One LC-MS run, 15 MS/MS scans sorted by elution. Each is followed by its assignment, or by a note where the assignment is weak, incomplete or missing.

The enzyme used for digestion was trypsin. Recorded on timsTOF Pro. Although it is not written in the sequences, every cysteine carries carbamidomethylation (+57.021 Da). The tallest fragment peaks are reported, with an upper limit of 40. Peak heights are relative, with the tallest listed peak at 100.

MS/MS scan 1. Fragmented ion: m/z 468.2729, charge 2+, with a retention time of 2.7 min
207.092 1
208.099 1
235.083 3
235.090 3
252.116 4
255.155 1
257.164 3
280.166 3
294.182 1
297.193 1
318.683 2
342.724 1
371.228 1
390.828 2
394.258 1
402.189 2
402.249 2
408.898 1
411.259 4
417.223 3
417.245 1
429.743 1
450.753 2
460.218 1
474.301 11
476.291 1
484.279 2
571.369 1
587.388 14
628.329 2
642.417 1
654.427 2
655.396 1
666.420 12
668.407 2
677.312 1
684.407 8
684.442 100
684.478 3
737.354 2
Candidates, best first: {"NHPLSIVR": 0.75}
Identified fragments: 684.442 [y6] | 587.388 [y5] | 474.301 [y4] | 411.259 [internal PLSI] | 257.164 [y2-NH3] | 235.083 [b2-NH3] | 402.249 [y7-H2O²⁺] | 342.724 [y6²⁺]

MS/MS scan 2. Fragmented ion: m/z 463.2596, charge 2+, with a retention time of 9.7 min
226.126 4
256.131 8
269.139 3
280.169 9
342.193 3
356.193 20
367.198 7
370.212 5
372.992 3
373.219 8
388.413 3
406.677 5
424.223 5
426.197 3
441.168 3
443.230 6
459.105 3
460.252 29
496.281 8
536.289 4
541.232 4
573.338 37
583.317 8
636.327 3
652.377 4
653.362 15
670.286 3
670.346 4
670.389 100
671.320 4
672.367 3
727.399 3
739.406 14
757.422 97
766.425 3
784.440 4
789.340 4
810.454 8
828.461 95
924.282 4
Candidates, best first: unidentified

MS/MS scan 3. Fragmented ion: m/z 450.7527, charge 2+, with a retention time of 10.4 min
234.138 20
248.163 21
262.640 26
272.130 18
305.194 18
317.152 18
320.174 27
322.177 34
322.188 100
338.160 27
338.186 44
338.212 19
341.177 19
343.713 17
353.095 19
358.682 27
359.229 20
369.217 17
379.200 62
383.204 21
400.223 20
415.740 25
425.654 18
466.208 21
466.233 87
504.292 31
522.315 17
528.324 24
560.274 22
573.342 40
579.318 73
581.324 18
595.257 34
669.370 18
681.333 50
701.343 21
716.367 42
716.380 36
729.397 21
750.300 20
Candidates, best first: {"ALHLSMTK": 0.80}
Identified fragments: 322.188 [b3] | 466.233 [y4] | 579.318 [y5] | 379.200 [y3] | 338.186 [internal HLS] | 716.380 [y6] | 504.292 [b5-H2O] | 320.174 [internal HLS-H2O] | 248.163 [y2]

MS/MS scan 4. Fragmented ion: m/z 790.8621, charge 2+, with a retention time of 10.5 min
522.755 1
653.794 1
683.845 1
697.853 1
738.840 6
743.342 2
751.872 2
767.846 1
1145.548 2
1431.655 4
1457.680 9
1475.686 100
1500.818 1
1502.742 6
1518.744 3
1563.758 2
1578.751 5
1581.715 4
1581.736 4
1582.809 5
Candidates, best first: no reliable match

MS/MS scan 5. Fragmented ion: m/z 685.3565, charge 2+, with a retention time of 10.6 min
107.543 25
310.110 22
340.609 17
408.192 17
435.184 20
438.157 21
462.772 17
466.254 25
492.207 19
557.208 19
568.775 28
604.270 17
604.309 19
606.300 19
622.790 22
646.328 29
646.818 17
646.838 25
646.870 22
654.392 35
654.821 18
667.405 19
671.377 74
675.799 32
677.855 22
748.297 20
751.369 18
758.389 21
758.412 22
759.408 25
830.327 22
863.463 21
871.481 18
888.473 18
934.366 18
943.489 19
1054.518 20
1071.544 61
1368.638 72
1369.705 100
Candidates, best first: {"QAVQNASPADIQK": 0.60}
Identified fragments: 1369.705 [prec] | 671.377 [y6] | 1071.544 [y10] | 758.412 [y7] | 1054.518 [y10-NH3] | 943.489 [y9]

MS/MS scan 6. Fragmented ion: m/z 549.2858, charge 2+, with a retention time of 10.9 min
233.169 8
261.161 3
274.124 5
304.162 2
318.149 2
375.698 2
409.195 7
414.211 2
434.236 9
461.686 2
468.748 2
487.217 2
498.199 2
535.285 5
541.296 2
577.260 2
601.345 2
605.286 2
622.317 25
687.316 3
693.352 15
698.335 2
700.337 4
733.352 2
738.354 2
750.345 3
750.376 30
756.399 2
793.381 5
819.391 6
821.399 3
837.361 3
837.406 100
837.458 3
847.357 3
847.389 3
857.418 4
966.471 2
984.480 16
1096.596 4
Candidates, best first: {"LFSGASTATSR": 0.99}
Identified fragments: 837.406 [y9] | 750.376 [y8] | 622.317 [y6] | 984.480 [y10] | 693.352 [y7] | 434.236 [y4] | 819.391 [y9-H2O] | 535.285 [y5] | 261.161 [b2] | 733.352 [y8-NH3] | 966.471 [y10-H2O] | 605.286 [y6-NH3]

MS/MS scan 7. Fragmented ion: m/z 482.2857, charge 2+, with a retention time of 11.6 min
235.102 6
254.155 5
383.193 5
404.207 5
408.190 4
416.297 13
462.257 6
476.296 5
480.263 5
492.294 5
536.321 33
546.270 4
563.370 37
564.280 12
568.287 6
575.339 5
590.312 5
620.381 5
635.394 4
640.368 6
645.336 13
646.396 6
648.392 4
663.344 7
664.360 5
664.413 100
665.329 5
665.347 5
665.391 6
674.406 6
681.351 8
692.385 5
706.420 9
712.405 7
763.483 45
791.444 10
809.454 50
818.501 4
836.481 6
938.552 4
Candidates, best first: {"EAVTFLRK": 0.85}
Identified fragments: 664.413 [y5] | 763.483 [y6] | 563.370 [y4] | 416.297 [y3] | 646.396 [y5-H2O] | 383.193 [b4-H2O]

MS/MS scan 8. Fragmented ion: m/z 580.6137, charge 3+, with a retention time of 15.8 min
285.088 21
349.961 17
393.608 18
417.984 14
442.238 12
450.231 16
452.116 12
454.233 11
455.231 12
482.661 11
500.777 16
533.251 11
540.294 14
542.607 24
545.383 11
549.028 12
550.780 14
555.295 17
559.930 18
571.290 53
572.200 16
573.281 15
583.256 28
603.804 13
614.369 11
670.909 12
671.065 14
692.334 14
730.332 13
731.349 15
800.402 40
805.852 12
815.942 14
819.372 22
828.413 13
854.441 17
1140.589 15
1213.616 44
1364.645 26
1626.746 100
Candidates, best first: no confident match

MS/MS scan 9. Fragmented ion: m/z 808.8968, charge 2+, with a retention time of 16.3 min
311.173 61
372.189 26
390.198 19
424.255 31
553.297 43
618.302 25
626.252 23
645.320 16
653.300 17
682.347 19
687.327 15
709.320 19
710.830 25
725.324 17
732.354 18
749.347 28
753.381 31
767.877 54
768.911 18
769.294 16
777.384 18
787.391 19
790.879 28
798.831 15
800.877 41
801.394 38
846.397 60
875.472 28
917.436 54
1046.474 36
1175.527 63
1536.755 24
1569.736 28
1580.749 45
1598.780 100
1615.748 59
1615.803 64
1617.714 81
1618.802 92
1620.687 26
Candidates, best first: no reliable match

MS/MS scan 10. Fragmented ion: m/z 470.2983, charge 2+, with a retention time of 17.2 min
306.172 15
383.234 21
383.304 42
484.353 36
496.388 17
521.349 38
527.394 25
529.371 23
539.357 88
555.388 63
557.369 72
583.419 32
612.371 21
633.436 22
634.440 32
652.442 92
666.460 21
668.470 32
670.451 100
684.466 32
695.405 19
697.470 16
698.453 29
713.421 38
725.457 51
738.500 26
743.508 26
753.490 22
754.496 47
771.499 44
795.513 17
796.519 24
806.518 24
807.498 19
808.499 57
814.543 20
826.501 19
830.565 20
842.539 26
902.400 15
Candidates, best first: not identified

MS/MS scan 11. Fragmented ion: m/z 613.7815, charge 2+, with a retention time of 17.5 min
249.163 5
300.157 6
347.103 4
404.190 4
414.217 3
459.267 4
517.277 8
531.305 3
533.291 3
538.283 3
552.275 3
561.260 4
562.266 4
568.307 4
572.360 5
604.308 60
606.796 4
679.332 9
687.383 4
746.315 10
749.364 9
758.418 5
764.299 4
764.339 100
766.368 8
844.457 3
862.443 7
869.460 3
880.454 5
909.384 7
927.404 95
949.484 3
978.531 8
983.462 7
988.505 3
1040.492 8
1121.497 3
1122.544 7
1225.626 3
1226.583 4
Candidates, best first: {"DAIYCSLNDR": 0.98}
Identified fragments: 764.339 [y6] | 927.404 [y7] | 604.308 [y5] | 1040.492 [y8] | 517.277 [y4] | 300.157 [b3] | 404.190 [y3]

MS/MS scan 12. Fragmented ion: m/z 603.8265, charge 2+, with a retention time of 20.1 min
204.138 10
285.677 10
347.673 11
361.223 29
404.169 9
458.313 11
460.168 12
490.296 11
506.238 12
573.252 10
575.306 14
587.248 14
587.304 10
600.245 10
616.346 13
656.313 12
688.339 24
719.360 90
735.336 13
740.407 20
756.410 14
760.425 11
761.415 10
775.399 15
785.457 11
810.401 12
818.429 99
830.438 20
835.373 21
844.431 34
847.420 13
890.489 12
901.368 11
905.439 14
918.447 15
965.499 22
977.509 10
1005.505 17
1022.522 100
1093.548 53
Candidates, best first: {"LAGFVNDETLK": 0.98}
Identified fragments: 1022.522 [y9] | 818.429 [y7] | 719.360 [y6] | 1093.548 [y10] | 965.499 [y8] | 460.168 [internal NDET] | 587.304 [y5-H2O]

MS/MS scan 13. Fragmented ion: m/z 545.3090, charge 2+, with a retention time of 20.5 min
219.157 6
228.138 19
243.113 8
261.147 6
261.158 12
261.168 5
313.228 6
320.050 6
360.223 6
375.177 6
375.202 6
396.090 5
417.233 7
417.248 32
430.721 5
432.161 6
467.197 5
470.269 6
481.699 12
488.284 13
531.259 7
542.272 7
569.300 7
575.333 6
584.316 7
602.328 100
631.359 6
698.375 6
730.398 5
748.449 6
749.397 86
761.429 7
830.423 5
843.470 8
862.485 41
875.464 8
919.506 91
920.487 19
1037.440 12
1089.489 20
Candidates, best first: {"INIFNINNK": 0.95}
Identified fragments: 602.328 [b5] | 749.397 [y6] | 862.485 [y7] | 228.138 [b2] | 488.284 [b4] | 261.158 [y2] | 584.316 [b5-H2O] | 698.375 [b6-NH3] | 375.202 [y3] | 470.269 [b4-H2O] | 313.228 [a3]

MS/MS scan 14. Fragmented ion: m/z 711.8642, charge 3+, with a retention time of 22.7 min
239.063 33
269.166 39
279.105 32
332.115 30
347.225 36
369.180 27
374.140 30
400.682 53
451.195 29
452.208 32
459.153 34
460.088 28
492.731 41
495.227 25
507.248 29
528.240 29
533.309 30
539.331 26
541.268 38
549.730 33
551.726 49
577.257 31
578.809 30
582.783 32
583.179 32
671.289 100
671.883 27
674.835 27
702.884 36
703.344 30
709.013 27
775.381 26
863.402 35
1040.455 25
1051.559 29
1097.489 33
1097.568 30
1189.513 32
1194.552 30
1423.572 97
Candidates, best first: unassigned

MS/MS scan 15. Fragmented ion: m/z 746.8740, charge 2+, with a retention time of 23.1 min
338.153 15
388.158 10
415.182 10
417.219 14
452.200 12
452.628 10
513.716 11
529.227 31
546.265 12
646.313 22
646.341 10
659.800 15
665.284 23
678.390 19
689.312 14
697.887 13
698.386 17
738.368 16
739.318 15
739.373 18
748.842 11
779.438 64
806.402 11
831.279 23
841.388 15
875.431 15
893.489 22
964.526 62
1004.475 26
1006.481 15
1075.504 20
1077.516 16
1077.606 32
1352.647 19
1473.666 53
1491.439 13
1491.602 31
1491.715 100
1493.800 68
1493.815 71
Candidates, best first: {"NDGELANTGSFLVR": 0.90}
Identified fragments: 779.438 [y7] | 964.526 [y9] | 1077.606 [y10] | 529.227 [b5] | 893.489 [y8] | 678.390 [y6] | 738.368 [prec-NH3²⁺] | 415.182 [internal DGEL]